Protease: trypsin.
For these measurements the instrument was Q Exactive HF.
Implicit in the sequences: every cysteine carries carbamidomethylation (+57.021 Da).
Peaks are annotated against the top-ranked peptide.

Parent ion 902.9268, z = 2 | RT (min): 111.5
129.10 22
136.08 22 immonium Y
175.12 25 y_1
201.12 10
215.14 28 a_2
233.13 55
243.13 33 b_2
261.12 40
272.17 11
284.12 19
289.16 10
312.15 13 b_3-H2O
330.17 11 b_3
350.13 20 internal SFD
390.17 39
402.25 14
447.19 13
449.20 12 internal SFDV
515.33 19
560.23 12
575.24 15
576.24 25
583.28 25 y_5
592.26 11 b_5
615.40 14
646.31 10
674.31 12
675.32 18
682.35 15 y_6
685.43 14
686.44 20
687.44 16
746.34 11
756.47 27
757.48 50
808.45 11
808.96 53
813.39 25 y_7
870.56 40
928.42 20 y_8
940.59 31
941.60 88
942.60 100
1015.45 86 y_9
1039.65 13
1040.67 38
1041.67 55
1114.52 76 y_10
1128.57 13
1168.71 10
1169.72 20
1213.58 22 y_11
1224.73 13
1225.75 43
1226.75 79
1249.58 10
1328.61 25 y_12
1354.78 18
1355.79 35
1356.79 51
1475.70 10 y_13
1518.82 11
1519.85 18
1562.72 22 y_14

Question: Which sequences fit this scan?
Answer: IESFDVVSDMVGSTYR
Posterior probability: 0.99
Lower-ranked matches: none found

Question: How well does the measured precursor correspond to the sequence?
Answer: The computed m/z is 902.9247; the error is therefore +2.3 ppm.

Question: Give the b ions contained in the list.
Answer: b2, b3 and b5.

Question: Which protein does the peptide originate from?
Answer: Gluconate kinase (BATR1942_18015, A0ABN3ZFA5), residues 455 to 470.